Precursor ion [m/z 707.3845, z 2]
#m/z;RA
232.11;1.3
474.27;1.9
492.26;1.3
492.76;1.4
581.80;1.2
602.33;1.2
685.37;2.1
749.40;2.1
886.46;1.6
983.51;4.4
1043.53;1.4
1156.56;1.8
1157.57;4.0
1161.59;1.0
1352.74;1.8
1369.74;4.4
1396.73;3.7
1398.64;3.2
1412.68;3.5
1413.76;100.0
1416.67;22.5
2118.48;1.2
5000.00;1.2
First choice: TIRDEQFIVHR
Match confidence: about even, 60%
Peak labels:
y8 1043.53
prec 1413.76

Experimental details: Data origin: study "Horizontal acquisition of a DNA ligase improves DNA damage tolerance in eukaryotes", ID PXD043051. Sample from Adineta vaga. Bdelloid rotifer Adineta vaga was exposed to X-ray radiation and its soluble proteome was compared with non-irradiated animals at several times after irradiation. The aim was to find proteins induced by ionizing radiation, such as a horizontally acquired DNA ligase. Conditions of this sample: material: whole animal soluble protein extract. Enzyme used for proteolysis: trypsin. Recorded on timsTOF Pro.